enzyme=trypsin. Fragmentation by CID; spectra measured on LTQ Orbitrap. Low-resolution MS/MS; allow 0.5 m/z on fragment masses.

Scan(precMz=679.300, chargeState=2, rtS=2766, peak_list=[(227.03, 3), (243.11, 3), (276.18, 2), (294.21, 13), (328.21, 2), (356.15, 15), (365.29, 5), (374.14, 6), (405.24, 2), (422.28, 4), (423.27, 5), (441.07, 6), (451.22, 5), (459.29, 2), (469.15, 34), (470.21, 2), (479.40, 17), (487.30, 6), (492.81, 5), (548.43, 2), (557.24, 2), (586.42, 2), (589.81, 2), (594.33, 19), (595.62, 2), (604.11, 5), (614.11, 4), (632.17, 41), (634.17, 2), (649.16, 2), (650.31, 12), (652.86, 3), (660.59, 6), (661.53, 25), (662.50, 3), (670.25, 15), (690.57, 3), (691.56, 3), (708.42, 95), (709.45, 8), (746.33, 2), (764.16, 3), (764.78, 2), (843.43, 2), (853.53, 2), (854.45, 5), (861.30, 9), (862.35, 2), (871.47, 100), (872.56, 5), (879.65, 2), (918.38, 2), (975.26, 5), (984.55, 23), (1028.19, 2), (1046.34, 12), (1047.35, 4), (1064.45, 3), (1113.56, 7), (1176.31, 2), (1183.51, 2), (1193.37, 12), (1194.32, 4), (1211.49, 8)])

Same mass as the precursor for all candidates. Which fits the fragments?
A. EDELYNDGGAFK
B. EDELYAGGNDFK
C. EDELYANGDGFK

The answer is A, EDELYNDGGAFK.

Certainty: 99%
Annotated peaks: 871.47 (y8) | 708.42 (y7) | 632.17 (b5-H2O) | 469.15 (b4-H2O) | 984.55 (y9) | 594.33 (y6) | 479.40 (y5) | 356.15 (b3-H2O) | 670.25 (precursor-H2O(2+)) | 294.21 (y2) | 1046.34 (b10-H2O) | 650.31 (b5) | 1193.37 (b11-H2O) | 861.30 (b7-H2O) | 709.45 (y7 M+1) | 1211.49 (b11) | 1113.56 (y10) | 487.30 (b4) | 374.14 (b3) | 872.56 (y8 M+1) | 854.45 (y8-NH3) | 492.81 (y9(2+)) | 365.29 (y3) | 422.28 (y4) | 1194.32 (b11-H2O M+1) | 227.03 (b2-H2O) | 1064.45 (b10) | 746.33 (b6-H2O) | 918.38 (b8-H2O) | 1183.51 (a11) | 470.21 (b4-H2O M+1) | 276.18 (y2-H2O)